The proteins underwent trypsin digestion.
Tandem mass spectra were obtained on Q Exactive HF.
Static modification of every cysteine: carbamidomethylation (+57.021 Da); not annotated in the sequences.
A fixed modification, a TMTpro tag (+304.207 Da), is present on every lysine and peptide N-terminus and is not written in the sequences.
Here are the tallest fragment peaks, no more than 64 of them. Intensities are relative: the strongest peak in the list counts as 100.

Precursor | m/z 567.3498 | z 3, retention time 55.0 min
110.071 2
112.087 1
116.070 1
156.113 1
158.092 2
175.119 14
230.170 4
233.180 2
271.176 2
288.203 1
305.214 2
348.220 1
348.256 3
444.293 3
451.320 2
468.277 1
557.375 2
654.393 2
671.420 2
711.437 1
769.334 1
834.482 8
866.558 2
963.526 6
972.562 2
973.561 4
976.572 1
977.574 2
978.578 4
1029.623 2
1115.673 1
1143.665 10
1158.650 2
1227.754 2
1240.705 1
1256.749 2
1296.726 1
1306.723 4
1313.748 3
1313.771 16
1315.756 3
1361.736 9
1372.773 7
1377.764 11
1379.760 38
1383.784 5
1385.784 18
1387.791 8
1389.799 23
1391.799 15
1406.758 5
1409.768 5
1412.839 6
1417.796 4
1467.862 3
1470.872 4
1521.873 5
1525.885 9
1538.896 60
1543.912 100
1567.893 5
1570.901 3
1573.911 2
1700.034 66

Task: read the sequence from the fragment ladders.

From precursor m/z 567.3498 and charge 3+, the neutral mass comes to 1699.028 Da.

y ions: C-terminus first, starting mass water plus a proton (19.018):
y1 175.119: +156.101 = R
y2 288.203: +113.084 = L/I
y? 444.293: +156.090 = a gap that could be R, or G + V
y? 557.375: +113.082 = L/I
y? 671.420: +114.045 = N
y? 834.482: +163.062 = Y
y? 963.526: +129.044 = E
From the last y ion to the whole peptide (MH+): 736.51 = K(+304.21) with the terminal +304.21

b series, N-terminal residue first, counted from a proton (1.007):
b2 866.558: +865.551 = a gap that could be E + K(+304.21), after taking off the terminal +304.21
b3 1029.623: +163.065 = Y
b4 1143.665: +114.042 = N
b5 1256.749: +113.084 = L/I
b6 1313.771: +57.022 = G
b7 1412.839: +99.068 = V
From the end of the b ladder to the whole peptide (MH+, less water): 269.19 = a gap that could be L/I + R

Matched peptide: KEYNIGVLR. Calculated mass: 1699.028 Da. Caveat: nothing in these steps tells L from I.

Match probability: 99%
Fragment matches: 1700.034: parent; 1313.771: b6; 175.119: y1; 1143.665: b4; 834.482: y7; 963.526: y8; 1412.839: b7; 444.293: y4; 1256.749: b5; 866.558: b2; 1029.623: b3; 305.214: intact tag; 158.092: y1-NH3; 671.420: y6; 271.176: y2-NH3; 557.375: y5; 654.393: y6-NH3; 1115.673: a4; 112.087: Imm-R-NH3; 288.203: y2